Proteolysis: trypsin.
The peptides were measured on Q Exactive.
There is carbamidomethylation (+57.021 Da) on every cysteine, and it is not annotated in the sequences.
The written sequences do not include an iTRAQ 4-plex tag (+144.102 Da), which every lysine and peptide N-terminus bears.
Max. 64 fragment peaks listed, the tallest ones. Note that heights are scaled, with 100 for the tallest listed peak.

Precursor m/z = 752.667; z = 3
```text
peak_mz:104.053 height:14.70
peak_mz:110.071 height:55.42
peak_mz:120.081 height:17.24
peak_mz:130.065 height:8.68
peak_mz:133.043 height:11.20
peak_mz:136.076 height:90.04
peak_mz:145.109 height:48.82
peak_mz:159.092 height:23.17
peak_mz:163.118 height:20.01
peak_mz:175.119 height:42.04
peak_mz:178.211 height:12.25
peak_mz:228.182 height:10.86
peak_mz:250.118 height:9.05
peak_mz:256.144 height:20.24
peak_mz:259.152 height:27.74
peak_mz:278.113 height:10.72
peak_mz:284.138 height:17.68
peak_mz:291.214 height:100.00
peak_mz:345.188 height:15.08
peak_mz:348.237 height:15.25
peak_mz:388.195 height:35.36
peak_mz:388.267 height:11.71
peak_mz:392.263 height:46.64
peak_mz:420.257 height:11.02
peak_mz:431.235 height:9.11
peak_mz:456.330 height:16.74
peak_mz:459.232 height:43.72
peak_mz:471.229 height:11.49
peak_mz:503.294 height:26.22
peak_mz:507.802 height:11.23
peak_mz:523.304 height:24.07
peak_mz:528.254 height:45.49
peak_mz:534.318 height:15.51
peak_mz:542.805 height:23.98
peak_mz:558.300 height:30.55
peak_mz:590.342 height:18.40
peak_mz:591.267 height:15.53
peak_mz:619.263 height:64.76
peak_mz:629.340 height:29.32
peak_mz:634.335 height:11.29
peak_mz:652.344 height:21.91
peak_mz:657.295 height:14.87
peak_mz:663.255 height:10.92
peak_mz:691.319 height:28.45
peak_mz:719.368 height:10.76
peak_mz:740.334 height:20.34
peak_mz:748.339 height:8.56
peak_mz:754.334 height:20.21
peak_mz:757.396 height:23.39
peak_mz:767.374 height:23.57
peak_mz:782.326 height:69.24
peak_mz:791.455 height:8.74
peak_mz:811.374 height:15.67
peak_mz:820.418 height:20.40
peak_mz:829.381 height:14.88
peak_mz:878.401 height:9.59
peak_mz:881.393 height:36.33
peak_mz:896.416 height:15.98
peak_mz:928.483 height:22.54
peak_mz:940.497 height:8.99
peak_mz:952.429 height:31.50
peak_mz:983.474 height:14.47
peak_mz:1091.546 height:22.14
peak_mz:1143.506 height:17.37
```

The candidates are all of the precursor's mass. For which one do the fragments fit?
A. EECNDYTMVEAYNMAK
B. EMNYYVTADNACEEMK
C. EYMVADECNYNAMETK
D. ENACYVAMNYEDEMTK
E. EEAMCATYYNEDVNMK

(D)

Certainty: almost certain, 99%
Annotation: y1 at 291.214, y2 at 392.263, y3 at 523.304, y4 at 652.344, y5 at 767.374, y6 at 896.416, b2 at 388.195, b3 at 459.232, b4 at 619.263, b5 at 782.326, b6 at 881.393, b7 at 952.429, y4-H2O at 634.335, y6-H2O at 878.401, a3 at 431.235, a4 at 591.267, a5 at 754.334, internal-NY-CO at 250.118, internal-NY at 278.113, imm(M) at 104.053, imm(C(cam)) at 133.043, imm(Y) at 136.076, intact tag at 145.109